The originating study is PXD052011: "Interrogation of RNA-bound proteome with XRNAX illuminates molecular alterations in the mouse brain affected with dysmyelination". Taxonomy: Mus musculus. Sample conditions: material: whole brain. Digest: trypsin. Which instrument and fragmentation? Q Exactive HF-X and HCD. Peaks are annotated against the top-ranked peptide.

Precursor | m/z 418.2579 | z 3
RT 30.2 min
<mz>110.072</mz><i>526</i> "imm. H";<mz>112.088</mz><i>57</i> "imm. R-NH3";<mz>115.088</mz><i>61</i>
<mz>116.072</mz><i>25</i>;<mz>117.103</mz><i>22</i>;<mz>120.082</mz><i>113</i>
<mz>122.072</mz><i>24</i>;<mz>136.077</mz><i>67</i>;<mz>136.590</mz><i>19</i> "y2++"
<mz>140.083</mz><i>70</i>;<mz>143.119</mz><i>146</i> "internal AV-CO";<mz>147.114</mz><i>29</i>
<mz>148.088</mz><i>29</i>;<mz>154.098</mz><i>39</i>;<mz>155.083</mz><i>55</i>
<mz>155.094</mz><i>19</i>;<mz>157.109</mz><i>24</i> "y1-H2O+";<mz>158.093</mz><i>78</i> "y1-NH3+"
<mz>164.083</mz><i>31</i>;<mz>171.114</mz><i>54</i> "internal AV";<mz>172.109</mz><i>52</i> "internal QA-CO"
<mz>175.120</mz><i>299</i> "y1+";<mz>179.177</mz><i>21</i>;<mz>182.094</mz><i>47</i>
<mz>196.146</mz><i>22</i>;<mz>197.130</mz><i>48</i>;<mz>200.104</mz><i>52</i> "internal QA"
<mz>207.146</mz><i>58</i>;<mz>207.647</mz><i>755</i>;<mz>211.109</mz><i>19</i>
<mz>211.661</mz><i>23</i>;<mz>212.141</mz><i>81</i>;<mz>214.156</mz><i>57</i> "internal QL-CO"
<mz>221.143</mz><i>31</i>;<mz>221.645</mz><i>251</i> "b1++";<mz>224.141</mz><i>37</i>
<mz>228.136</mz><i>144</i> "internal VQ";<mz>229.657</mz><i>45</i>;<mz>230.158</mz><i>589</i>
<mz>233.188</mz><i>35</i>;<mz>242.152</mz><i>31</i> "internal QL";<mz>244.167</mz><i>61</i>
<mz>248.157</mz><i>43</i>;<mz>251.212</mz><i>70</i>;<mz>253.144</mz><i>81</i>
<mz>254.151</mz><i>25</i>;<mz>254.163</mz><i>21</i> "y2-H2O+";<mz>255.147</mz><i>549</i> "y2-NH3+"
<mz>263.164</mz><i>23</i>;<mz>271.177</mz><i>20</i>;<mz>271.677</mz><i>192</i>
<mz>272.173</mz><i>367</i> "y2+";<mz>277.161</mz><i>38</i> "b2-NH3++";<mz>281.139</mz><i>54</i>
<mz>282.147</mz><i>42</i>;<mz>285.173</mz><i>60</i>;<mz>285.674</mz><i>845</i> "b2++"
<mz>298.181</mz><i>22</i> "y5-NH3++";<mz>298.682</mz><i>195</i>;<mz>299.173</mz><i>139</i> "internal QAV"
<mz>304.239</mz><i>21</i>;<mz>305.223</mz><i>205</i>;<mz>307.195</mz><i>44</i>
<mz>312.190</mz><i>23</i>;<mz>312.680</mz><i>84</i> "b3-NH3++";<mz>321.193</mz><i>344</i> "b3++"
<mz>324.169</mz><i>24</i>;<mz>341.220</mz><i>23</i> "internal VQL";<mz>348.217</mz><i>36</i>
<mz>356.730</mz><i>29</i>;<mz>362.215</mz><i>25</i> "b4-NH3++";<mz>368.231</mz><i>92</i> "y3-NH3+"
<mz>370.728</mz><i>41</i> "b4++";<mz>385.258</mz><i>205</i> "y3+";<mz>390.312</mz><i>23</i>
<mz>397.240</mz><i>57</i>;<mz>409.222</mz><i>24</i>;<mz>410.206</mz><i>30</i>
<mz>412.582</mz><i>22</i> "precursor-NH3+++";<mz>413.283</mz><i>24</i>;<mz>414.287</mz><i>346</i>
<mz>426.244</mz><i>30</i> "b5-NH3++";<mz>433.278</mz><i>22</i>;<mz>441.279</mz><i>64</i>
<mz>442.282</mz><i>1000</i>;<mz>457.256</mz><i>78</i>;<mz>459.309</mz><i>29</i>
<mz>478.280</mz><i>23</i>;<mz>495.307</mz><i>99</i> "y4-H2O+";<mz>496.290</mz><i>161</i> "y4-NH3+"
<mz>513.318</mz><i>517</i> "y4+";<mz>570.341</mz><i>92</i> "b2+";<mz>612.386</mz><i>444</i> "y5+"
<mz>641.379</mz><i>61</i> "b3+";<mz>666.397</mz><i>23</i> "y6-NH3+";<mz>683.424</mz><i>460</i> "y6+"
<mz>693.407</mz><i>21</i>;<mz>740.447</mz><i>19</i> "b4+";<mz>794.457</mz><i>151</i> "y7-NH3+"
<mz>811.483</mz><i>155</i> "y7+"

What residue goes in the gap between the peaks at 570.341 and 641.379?
With a residue mass of 71.037, alanine (A) matches the gap of 71.038.

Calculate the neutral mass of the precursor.
1251.752 Da, from (m/z − 1.00728) × 3.

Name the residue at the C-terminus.
R (arginine).

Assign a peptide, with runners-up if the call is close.
(+304.21)-HQAVQLPR (99%)

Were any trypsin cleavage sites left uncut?
No.

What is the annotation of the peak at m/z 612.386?
The peak at m/z 612.386 is the ion y5+, which here means the last 5 residues (VQLPR), charge 1+.

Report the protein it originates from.
Polypyrimidine tract-binding protein 3 (Ptbp3, Q8BHD7), residues 403 to 410.